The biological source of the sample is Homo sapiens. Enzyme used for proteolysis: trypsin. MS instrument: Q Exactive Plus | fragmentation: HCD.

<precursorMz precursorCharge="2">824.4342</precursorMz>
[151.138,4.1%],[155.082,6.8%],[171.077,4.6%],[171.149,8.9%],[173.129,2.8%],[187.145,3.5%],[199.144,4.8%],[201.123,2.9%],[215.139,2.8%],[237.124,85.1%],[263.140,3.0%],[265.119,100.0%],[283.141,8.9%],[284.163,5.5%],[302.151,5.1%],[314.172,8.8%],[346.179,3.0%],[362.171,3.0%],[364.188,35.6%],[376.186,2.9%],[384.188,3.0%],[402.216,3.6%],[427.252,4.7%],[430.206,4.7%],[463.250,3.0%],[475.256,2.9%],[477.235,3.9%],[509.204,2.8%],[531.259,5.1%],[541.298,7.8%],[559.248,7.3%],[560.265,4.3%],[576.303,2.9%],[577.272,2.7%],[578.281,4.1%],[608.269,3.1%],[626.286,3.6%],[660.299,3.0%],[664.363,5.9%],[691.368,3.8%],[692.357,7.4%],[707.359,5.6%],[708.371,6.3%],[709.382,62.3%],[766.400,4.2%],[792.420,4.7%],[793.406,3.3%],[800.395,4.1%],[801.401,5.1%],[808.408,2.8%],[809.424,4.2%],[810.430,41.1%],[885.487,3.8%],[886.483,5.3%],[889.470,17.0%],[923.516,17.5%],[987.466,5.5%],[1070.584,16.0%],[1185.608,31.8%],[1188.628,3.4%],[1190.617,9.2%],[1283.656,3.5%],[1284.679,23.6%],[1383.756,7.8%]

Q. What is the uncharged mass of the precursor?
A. Multiplying (m/z − 1.00728) by 2 gives a neutral mass of 1646.854 Da.

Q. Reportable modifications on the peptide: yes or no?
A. Yes, this peptide has a SILAC label on K14.

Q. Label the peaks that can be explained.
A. {"y1 +K[+4.0251]": 151.14, "y3 +FE": 427.25, "y4 +N": 541.30, "y6 +PA": 709.38, "y7 +T": 810.43, "y8 +I": 923.52, "y9 +F": 1070.58, "y10 +D": 1185.61, "y11 +V": 1284.68, "y12 +V": 1383.76, "b2 +TY": 265.12, "b3 +V": 364.19, "b5 +VD": 578.28, "y6-H2O": 691.37, "y6-NH3": 692.36, "y7-H2O": 792.42, "y7-NH3": 793.41, "b3-H2O": 346.18, "a2": 237.12, "int. VV-CO": 171.15, "int. IT-CO": 187.15, "int. VV": 199.14, "int. IT": 215.14, "int. YV": 263.14, "int. PAN": 283.14, "int. VVD": 314.17, "int. VDF": 362.17, "int. DFI": 376.19, "int. TPAN": 384.19, "int. PANF": 430.21, "int. VDFI": 475.26, "int. YVVD": 477.24}

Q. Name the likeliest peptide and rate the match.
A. TYVVDFITPANFEK[+4.0251]
Chance of being right: 99%
Lower-ranked matches: none

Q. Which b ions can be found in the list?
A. b2, b3 and b5.

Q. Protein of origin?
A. Zinc finger and BTB domain-containing protein 39 (ZBTB39, O15060), residues 69 to 82.